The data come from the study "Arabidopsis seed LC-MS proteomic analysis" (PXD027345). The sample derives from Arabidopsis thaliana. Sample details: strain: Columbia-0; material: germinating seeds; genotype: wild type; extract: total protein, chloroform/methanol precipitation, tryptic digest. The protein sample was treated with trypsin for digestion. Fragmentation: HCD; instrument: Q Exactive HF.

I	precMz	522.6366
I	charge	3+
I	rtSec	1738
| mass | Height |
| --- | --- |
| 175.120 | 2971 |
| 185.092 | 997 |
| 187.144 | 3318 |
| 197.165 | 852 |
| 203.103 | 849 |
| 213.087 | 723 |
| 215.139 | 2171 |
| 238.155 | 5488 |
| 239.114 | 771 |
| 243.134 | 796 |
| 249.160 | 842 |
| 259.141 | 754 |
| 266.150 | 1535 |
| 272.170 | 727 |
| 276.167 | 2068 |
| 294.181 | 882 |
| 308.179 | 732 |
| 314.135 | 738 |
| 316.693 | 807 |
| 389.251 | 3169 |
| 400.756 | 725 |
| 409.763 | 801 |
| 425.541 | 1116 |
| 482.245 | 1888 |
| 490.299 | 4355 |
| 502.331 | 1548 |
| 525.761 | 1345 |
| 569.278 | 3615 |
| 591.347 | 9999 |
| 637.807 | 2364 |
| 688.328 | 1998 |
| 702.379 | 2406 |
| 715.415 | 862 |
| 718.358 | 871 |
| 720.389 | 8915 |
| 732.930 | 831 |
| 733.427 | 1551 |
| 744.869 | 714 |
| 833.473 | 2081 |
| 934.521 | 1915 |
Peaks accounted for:
y1	175.120
y2	276.167
y3	389.251
y4	490.299
y5	591.347
y6	720.389
y7	833.473
y8	934.521
b5++	316.693
b6	733.427
y2-NH3	259.141
y6-H2O	702.379
b5-NH3++	308.179
b6-H2O	715.415
internal TT-H2O	185.092
internal TL-CO	187.144
internal TT	203.103
internal TL	215.139
internal LE	243.134
Best match: KIKFN(deam)TLETTLTR
Conf.: 0.75